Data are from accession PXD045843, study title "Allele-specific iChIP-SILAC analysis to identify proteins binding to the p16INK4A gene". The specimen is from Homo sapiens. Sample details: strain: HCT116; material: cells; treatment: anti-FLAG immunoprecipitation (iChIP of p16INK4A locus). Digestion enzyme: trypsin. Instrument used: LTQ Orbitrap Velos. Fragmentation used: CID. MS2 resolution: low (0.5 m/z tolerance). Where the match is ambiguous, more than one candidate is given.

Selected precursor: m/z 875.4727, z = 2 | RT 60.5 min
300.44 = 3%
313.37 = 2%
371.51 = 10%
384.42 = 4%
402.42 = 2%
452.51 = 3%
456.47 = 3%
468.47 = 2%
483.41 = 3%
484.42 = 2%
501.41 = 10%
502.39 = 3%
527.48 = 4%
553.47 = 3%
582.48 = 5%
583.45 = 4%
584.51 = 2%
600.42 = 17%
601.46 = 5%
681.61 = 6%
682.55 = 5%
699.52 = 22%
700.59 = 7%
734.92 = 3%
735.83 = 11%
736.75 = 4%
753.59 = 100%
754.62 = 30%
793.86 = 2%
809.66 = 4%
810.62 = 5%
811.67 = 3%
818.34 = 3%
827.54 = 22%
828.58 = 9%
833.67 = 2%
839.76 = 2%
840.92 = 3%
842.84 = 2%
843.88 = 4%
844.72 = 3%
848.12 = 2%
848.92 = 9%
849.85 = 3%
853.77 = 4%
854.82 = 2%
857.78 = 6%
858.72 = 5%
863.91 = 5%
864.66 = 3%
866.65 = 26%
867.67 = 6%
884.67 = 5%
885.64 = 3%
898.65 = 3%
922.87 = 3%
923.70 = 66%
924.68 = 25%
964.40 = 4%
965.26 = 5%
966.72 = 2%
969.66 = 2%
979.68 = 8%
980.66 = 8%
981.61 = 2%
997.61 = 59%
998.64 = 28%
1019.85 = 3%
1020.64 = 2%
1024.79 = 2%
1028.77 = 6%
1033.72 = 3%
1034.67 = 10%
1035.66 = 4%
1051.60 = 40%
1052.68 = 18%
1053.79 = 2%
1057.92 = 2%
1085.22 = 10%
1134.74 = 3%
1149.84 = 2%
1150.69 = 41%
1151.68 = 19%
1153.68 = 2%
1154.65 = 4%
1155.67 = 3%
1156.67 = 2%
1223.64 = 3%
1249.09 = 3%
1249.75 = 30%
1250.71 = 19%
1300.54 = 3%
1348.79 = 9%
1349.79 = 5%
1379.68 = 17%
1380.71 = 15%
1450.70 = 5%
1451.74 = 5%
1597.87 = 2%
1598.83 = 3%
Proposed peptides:
* DQSAVVVQGLPEGVAFK(+6) | 99%
Modified residues: a heavy SILAC label on K17
Formula: C72[13C]6H126N20O25
Calculated mass: 1748.9404 Da
Precursor mass error: -5.5 ppm
Bonds covered: 11 of 16
Protein: General transcription factor II-I (GTF2I, P78347)
Measured neutral mass: 1748.931 Da
Annotation:
300.44: y2
313.37: b3-H2O
371.51: y3
402.42: b4
483.41: b5-H2O
501.41: b5
502.39: b5 isotope
527.48: y5
582.48: b6-H2O
600.42: b6
601.46: b6 isotope
681.61: b7-H2O
699.52: b7
700.59: b7 isotope
753.59: y7
754.62: y7 isotope
810.62: b8-NH3
811.67: b8-NH3 isotope
827.54: b8
828.58: b8 isotope
884.67: b9
885.64: b9 isotope
923.70: y9
924.68: y9 isotope
969.66: a10
979.68: b10-H2O
997.61: b10
998.64: b10 isotope
1033.72: y10-H2O
1034.67: y10-NH3
1035.66: y10-NH3 isotope
1051.60: y10
1052.68: y10 isotope
1150.69: y11
1151.68: y11 isotope
1223.64: b12
1249.75: y12
1250.71: y12 isotope
1348.79: y13
1349.79: y13 isotope
1379.68: b14
1380.71: b14 isotope
1597.87: b16